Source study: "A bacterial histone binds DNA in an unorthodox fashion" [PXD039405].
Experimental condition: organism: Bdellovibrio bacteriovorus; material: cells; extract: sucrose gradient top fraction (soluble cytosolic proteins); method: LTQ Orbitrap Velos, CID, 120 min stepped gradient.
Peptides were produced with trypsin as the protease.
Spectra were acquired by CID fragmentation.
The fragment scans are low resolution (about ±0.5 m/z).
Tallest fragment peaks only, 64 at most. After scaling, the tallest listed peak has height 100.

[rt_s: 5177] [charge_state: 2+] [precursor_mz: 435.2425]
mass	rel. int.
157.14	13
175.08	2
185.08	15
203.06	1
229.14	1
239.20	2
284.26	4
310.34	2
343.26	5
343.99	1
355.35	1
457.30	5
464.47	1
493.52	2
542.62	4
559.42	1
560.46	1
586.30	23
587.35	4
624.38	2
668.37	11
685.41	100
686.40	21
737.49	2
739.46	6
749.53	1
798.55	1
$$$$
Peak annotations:
mz,ion
157.14,a2
185.08,b2
284.26,b3
343.26,y5²⁺
457.30,y3
586.30,y4
587.35,y4 isotope
668.37,y5-NH3
685.41,y5
686.40,y5 isotope
Peptide matches:
1. ALVEFYK, secure, 99%
Theoretical neutral mass: 868.4695 Da | Matched intensity: 86% | Bond coverage: 3 of 6 | Protein match: Uncharacterized protein (B9G79_10865, A0A1Z3N9C4) | Position in protein: 13-19 | Protein's organism: Bdellovibrio bacteriovorus